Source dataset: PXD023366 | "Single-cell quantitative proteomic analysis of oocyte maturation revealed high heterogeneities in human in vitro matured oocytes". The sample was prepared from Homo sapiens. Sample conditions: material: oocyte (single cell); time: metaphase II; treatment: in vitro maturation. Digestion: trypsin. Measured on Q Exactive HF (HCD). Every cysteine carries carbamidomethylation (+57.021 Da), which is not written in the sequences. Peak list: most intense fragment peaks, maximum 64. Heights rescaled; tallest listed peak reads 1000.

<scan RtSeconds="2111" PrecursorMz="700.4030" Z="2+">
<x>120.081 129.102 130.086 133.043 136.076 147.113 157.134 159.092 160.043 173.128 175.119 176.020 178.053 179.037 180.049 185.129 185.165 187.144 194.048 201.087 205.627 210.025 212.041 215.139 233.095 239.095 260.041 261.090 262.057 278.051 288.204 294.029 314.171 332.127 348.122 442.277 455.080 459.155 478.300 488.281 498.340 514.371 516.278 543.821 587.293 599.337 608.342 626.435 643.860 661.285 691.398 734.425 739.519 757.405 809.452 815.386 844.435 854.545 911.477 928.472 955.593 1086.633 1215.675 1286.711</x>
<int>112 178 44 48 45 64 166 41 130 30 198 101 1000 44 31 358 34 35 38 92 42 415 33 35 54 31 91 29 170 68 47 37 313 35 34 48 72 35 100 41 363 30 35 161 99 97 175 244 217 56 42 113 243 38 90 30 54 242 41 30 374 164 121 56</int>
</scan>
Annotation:
y1: 175.12
y2: 288.20
y4: 498.34
y5: 626.44
y6: 739.52
y7: 854.55
y8: 955.59
y8^2+: 478.30
y9: 1086.63
y9^2+: 543.82
y10: 1215.68
y10^2+: 608.34
y11: 1286.71
y11^2+: 643.86
b2: 185.13
b3: 314.17
b6: 661.29
y10-18^2+: 599.34
a2: 157.13
precursor-18^2+: 691.40
internal AE: 201.09
internal MT: 233.10
internal EM: 261.09
internal AEM: 332.13
internal MTD: 348.12
First choice: IAEMTDIKPILR - 99%
Modifications: none; Theoretical neutral mass: 1398.7905 Da; Error: +0.7 ppm; Explained intensity: 52%; Cleavages seen: 10 of 11; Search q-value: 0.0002; Protein match: Presequence protease, mitochondrial (PITRM1, Q5JRX3); Residues: 752-763; Precursor neutral mass: 1398.791 Da; Stretches of unproven order: P9-I10